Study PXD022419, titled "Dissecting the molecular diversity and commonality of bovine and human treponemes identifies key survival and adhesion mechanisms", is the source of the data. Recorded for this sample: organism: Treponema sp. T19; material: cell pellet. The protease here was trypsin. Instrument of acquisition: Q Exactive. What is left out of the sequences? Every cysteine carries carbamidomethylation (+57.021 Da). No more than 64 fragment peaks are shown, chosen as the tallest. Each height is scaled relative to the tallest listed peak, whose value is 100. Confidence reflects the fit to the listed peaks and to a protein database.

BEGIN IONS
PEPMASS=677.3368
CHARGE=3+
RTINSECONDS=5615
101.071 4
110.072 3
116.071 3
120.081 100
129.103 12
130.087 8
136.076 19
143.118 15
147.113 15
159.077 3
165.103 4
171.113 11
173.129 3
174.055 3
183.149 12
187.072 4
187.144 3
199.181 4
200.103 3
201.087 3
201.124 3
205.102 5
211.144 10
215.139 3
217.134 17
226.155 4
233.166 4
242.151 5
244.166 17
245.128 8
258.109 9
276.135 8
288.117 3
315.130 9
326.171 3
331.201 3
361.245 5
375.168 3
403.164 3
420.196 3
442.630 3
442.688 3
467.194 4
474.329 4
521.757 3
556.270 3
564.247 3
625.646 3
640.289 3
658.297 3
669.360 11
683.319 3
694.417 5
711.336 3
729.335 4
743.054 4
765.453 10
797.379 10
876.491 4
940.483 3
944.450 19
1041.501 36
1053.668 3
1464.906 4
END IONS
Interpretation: AGLETGEAFIPFTW[Dioxidation]FSPK 0.85
Modifications: dioxidation on W14 | Monoisotopic mass: 2028.9833 Da | Precursor mass error: +2.6 ppm | Intensity explained: 69% | Bonds covered: 9 of 17 | Source protein: Uncharacterized protein (HMPREF9195_01286, A0AA87NUP3) | Measured neutral mass: 2028.989 Da | Order not fixed by the main ion series: A1-L3, E4-E7, F9-I10, T13-F15
Assigned peaks:
- 101.07: a2
- 120.08: Imm-F
- 129.10: y1-H2O
- 130.09: y1-NH3
- 143.12: internal GL-CO
- 147.11: y1
- 159.08: internal TG
- 171.11: internal GL
- 183.15: internal IP-CO
- 187.07: internal GE
- 201.09: internal EA
- 211.14: internal IP
- 217.13: internal PF-CO
- 226.16: y2-H2O
- 242.15: b3
- 244.17: y2
- 245.13: internal PF
- 258.11: internal GEA
- 288.12: internal ETG
- 331.20: y3
- 467.19: internal FTW[Dioxidation]
- 564.25: internal PFTW[Dioxidation]
- 640.29: b7-H2O
- 658.30: b7
- 711.34: b8-H2O
- 729.34: b8
- 797.38: y6
- 944.45: y7
- 1041.50: y8